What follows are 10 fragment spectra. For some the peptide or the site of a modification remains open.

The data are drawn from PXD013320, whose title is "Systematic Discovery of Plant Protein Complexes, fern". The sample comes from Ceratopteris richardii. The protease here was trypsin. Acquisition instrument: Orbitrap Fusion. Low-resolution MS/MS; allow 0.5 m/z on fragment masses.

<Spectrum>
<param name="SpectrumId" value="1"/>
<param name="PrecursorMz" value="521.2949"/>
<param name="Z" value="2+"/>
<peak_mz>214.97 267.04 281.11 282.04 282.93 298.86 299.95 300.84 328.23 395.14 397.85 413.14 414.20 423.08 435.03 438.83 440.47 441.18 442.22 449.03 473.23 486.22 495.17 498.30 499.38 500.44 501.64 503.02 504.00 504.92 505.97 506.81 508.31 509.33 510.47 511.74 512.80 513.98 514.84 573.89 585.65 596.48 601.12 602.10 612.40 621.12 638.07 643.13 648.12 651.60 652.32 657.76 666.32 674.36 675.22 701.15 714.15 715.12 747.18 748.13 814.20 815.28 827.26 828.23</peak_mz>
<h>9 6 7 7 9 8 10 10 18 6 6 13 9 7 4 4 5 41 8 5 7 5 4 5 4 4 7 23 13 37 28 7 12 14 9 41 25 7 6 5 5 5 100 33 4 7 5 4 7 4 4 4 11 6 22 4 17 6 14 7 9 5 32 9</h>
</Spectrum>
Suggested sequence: VDLIPVEEK - uncertain
Fragment ions:
214.97 b(2)
299.95 a(3)
328.23 b(3)
413.14 a(4)
423.08 b(4)-H2O
441.18 b(4)
442.22 b(4) M+1
601.12 y(5)
602.10 y(5) M+1
714.15 y(6)
715.12 y(6) M+1
827.26 y(7)
828.23 y(7) M+1

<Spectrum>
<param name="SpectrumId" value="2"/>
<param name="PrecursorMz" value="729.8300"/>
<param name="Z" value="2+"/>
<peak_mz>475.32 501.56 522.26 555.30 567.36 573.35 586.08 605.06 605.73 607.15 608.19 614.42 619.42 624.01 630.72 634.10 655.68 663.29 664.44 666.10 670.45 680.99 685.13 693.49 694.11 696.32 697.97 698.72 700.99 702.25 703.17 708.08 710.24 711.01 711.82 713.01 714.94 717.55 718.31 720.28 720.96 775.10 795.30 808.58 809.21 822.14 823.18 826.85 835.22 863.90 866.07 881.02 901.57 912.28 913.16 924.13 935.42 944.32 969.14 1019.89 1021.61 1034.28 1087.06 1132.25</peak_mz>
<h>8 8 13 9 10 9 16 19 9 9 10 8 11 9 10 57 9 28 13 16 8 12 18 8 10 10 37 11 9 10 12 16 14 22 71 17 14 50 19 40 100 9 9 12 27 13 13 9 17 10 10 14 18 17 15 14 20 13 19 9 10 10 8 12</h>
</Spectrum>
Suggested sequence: not identified

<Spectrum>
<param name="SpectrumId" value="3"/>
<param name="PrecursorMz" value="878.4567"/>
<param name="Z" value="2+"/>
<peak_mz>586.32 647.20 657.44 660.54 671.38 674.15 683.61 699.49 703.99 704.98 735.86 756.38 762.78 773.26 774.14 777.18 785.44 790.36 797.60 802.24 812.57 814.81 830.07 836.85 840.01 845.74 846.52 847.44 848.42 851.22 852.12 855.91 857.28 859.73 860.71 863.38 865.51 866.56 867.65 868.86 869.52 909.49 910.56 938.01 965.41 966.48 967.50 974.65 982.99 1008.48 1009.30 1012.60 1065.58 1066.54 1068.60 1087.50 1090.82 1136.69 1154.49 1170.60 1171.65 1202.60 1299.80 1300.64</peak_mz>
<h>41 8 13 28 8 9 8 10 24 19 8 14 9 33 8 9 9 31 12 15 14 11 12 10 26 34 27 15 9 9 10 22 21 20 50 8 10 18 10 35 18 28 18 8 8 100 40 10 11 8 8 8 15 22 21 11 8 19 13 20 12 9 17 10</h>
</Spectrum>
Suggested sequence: NENVYAVGPILPEQGR - uncertain; NENVYAVGPLLPEQGR - uncertain
Leucine and isoleucine cannot be told apart here.
Fragment ions (top candidate):
586.32 y(5)
699.49 y(6)
773.26 b(7)-NH3
774.14 b(7)-NH3 M+1
790.36 b(7)
812.57 y(7) or y(15)-H2O 2+
869.52 prec-H2O 2+
909.49 y(8)
910.56 y(8) M+1
966.48 y(9)
967.50 y(9) M+1
1065.58 y(10)
1136.69 y(11)
1170.60 b(11)
1171.65 b(11) M+1
1299.80 y(12)
1300.64 y(12) M+1

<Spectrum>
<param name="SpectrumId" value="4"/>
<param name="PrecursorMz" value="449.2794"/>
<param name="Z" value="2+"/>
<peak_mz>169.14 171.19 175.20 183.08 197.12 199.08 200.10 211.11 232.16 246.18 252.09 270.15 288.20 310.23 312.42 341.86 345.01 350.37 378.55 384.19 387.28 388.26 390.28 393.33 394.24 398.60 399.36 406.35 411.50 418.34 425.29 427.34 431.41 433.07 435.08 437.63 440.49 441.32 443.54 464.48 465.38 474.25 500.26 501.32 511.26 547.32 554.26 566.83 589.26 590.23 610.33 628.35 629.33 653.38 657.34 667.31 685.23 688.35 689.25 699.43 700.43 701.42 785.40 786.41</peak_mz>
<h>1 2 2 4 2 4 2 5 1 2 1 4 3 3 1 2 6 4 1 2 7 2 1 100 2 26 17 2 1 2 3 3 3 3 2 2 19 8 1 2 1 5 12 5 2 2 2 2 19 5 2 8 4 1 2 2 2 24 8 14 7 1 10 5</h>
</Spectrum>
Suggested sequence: PIGKDVLR - uncertain
Fragment ions:
183.08 a(2)
211.11 b(2)
270.15 y(2)-H2O
288.20 y(2)
387.28 y(3)
388.26 y(3) M+1
440.49 prec-H2O 2+
511.26 b(5)

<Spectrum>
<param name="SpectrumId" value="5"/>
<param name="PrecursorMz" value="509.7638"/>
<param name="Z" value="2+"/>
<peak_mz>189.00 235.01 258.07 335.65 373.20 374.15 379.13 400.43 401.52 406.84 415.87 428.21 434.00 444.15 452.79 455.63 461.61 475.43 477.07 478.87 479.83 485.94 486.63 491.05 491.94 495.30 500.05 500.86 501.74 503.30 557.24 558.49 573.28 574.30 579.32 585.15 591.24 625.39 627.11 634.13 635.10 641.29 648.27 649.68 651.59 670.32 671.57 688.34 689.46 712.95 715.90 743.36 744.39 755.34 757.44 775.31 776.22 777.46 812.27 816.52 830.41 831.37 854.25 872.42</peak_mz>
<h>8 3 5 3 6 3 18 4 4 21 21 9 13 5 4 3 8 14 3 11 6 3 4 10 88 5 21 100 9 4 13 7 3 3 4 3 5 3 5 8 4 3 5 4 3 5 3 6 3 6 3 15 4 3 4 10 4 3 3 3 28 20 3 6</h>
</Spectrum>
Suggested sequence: STSWEPALK - probable
Fragment ions:
189.00 b(2)
258.07 b(3)-H2O
406.84 y(7)-H2O 2+
415.87 y(7) 2+
428.21 y(4)
444.15 b(4)-H2O
500.86 prec-H2O 2+
557.24 y(5)
573.28 b(5)-H2O
591.24 b(5)
670.32 b(6)-H2O
688.34 b(6)
689.46 b(6) M+1
743.36 y(6)
744.39 y(6) M+1
830.41 y(7)
872.42 b(8)

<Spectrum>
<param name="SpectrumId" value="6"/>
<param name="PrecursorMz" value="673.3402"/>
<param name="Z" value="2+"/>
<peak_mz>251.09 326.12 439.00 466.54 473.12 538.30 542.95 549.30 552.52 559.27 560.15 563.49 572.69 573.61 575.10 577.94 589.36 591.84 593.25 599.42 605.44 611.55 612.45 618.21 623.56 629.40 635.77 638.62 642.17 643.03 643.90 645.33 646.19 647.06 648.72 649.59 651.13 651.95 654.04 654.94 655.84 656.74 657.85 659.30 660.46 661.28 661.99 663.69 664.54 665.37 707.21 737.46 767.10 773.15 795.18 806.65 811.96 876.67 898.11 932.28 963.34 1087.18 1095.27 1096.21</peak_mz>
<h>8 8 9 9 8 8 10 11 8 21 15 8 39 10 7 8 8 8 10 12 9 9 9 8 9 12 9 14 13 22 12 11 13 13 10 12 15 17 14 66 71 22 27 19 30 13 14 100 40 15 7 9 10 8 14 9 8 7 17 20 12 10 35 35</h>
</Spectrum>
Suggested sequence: no reliable match

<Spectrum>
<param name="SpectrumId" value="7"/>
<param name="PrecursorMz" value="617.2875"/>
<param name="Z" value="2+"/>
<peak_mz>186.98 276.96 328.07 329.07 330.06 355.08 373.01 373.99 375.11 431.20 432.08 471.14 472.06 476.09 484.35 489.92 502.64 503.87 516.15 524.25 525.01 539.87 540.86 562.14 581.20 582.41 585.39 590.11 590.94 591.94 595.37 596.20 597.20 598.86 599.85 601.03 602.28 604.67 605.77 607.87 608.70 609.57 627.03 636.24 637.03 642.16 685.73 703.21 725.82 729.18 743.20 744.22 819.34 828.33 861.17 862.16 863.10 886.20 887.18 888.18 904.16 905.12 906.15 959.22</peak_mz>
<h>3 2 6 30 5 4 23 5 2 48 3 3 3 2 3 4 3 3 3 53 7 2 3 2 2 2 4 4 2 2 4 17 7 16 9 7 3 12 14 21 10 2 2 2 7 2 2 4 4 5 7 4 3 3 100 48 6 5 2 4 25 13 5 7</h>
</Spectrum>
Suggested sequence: DAWPQC(cam)TSLR - uncertain
Fragment ions:
186.98 b(2)
355.08 b(3)-H2O
373.01 b(3)
373.99 b(3) M+1
431.20 y(7) 2+
524.25 y(8) 2+
581.20 b(5)-NH3
636.24 y(5)
861.17 y(7)
862.16 y(7) M+1

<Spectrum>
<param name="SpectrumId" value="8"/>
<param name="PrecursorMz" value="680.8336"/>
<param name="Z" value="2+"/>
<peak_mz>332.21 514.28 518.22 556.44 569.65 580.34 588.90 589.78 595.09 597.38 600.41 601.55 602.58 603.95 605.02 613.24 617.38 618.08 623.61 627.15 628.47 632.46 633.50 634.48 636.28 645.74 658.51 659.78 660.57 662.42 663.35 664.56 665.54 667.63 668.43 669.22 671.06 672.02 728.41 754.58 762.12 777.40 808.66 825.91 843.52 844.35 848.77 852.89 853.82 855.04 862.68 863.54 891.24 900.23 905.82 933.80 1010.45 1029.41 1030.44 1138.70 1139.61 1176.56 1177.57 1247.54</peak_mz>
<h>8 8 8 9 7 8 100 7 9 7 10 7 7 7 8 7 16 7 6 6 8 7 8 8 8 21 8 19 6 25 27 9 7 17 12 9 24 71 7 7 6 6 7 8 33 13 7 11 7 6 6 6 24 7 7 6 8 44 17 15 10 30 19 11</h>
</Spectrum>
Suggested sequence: no reliable match

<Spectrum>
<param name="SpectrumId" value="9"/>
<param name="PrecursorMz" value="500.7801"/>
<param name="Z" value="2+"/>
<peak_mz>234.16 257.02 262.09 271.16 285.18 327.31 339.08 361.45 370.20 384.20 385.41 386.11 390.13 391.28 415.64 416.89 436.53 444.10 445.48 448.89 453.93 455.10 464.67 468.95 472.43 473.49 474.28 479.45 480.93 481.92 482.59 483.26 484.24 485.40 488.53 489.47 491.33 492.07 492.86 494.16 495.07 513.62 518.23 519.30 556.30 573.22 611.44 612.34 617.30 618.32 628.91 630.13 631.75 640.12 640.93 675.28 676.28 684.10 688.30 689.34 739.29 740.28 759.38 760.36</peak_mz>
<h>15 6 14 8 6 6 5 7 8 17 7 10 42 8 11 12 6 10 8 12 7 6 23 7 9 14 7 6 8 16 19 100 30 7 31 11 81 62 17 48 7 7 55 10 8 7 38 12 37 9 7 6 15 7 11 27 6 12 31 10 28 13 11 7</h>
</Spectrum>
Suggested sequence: IGAAAVQGTGR - probable
Fragment ions:
285.18 a(4)
384.20 b(5)
390.13 y(4)
391.28 y(4) M+1
483.26 b(6)
484.24 b(6) M+1
492.07 prec-H2O 2+
518.23 y(5)
519.30 y(5) M+1
611.44 b(7)
612.34 b(7) M+1
617.30 y(6)
618.32 y(6) M+1
688.30 y(7)
689.34 y(7) M+1
759.38 y(8)
760.36 y(8) M+1

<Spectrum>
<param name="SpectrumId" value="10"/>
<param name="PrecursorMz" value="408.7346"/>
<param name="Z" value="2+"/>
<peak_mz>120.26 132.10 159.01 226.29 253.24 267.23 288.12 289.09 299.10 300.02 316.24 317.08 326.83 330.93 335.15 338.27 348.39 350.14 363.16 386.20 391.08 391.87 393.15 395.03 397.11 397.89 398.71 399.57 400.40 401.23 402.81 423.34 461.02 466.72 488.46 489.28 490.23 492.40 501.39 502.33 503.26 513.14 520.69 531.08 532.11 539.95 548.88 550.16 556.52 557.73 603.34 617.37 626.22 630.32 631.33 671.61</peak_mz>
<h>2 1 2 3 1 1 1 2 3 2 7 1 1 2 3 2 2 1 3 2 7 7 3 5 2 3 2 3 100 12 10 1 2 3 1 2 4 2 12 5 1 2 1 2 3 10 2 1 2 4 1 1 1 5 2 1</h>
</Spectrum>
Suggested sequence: unknown